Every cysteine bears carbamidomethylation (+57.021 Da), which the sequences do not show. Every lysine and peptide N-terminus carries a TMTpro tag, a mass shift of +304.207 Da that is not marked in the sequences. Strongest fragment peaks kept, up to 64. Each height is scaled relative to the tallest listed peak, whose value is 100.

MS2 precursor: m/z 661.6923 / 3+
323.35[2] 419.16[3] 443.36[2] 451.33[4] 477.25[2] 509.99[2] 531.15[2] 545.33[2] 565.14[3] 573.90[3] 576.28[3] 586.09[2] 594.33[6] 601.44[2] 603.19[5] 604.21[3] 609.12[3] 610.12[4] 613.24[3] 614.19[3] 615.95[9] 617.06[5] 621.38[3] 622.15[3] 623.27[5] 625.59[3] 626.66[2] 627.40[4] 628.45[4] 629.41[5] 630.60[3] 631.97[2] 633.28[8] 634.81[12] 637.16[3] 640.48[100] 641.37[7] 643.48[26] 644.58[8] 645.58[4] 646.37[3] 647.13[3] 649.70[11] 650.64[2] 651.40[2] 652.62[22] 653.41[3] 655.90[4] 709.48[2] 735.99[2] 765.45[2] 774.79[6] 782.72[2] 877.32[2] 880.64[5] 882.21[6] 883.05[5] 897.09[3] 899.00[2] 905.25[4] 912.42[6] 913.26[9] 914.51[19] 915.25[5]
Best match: NTKHEISEM(+15.99)NR - 90%
Elemental formula: C70[13C]14H141N21[15N]4O27S; Precursor mass error: +2.5 ppm; Matched intensity: 1%; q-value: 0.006; Species: Homo sapiens; Residues the ladder does not order: N1-S7, E8-R11
Annotation:
323.35[2](?) 419.16[3](?) 443.36[2](?) 451.33[4](?) 477.25[2](?) 509.99[2](?) 531.15[2](?) 545.33[2](?) 565.14[3](y4) 573.90[3](?) 576.28[3](?) 586.09[2](?) 594.33[6](?) 601.44[2](?) 603.19[5](?) 604.21[3](?) 609.12[3](?) 610.12[4](?) 613.24[3](?) 614.19[3](?) 615.95[9](?) 617.06[5](?) 621.38[3](?) 622.15[3](?) 623.27[5](?) 625.59[3](?) 626.66[2](?) 627.40[4](?) 628.45[4](?) 629.41[5](?) 630.60[3](?) 631.97[2](?) 633.28[8](?) 634.81[12](?) 637.16[3](?) 640.48[100](?) 641.37[7](?) 643.48[26](?) 644.58[8](?) 645.58[4](?) 646.37[3](?) 647.13[3](?) 649.70[11](?) 650.64[2](?) 651.40[2](?) 652.62[22](?) 653.41[3](?) 655.90[4](?) 709.48[2](?) 735.99[2](?) 765.45[2](?) 774.79[6](?) 782.72[2](?) 877.32[2](?) 880.64[5](?) 882.21[6](?) 883.05[5](?) 897.09[3](?) 899.00[2](?) 905.25[4](?) 912.42[6](?) 913.26[9](?) 914.51[19](?) 915.25[5](?)

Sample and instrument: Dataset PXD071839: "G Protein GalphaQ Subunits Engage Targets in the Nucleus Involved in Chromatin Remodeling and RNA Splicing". This one is from Homo sapiens. The sample: strain: HEK293A; material: cells; extract: streptavidin pulldown of biotinylated proteins; multiplexed conditions: Galphaq(Q209L)-TurboID, Galphaq(wild type)-TurboID, TurboID-CaaX control. Proteins were cut into peptides with trypsin. Acquired on Orbitrap Fusion with CID. Fragments were measured at unit resolution, so match them within 0.5 m/z.